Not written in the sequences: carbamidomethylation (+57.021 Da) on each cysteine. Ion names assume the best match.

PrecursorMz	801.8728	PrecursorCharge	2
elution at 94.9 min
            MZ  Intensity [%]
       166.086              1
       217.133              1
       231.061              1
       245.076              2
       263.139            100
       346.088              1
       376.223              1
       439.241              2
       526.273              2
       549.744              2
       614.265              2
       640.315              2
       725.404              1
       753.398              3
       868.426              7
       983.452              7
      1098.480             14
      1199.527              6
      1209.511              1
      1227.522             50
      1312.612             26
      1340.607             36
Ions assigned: y1 +F = 166.086 | y2 +P = 263.139 | y3 +I = 376.223 | b5 = 439.241 | b6 +S = 526.273 | b8 +GG = 640.315 | b9 +I = 753.398 | b10 +D = 868.426 | b11 +D = 983.452 | b12 +D = 1098.480 | b12^2 = 549.744 | b13 +E = 1227.522 | b13^2 = 614.265 | b14 +I = 1340.607 | b13-H2O = 1209.511 | a9 = 725.404 | a13 = 1199.527 | a14 = 1312.612 | internal-DD = 231.061 | internal-DE = 245.076 | internal-DDD = 346.088
Likeliest peptide: GRGPASGGIDDDEIPF, secure
Modified residues: none
Elemental formula: C68H103N19O26
Cleavages seen: 10 of 15
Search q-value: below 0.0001
Protein's organism: Ruegeria pomeroyi
Residues whose order the peaks leave open: G1-A5

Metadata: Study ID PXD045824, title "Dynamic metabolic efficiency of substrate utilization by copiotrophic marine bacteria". Species in the dataset: Alteromonas macleodii and Ruegeria pomeroyi DSS-3. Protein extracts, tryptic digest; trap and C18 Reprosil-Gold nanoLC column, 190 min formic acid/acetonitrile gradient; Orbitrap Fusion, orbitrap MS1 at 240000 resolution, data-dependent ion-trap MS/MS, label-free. The sample: strain: DSS-3; material: cells; medium: acetate. Cleaved with trypsin. Measured on Orbitrap Fusion.